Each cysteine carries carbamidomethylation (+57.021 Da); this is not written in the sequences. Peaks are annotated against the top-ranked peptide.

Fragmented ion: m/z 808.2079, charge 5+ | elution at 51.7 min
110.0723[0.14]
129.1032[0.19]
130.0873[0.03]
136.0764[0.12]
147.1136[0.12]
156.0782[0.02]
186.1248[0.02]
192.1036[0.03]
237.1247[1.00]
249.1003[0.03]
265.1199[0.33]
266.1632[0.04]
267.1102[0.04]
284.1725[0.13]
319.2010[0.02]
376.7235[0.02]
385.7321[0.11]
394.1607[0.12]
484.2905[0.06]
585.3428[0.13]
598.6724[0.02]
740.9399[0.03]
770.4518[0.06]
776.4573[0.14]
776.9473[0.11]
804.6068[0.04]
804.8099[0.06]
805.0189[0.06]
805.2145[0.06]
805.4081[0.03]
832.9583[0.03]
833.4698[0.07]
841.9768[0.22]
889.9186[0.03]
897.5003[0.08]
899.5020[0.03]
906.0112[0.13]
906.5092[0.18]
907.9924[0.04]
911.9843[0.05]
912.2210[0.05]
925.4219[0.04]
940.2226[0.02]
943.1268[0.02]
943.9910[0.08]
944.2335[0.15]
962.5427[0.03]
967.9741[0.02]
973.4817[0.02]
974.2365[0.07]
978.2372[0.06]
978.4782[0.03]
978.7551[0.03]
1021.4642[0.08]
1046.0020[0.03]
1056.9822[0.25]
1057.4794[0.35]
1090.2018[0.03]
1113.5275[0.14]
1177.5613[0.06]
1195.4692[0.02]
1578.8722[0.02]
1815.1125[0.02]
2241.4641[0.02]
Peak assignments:
ion	m/z
y1	147.11
y2	284.17
y4	484.29
y5	585.34
y7	770.45
y7++	385.73
y8	899.50
y13++	740.94
y14++	776.46
y15++	841.98
y16++	906.01
y17++	962.54
b2	265.12
b3	394.16
b17++	1021.46
b18++	1056.98
b19++	1113.53
b20++	1177.56
y1-H2O	129.10
y1-NH3	130.09
y2-H2O	266.16
y7-H2O++	376.72
y15-NH3++	833.47
y16-NH3++	897.50
a2	237.12
precursor-NH3^5	804.61
internal GK	186.12
imm(H)	110.07
imm(Y)	136.08
precursor-NH3^5 isotope	804.81
y16++ isotope	906.51
b18++ isotope	1057.48
Leading candidate: TYEMSASDTRQRQEWTAAIQMAIRLQAEGKTSLHK as its M+1 isotope, highly likely
PTMs: none
Chemical formula: C171H279N53O56S2
Calculated monoisotopic mass: 4035.0055 Da
Protein's organism: Homo sapiens
Observed mass: 4036.003 Da (M+1 peak)
Residues the ladder does not order: T1-Y2, M4-A17, I23-A27, G29-K30, S32-L33

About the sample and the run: The sample analysed here came from Homo sapiens. The digesting enzyme was trypsin. Fragmentation = HCD.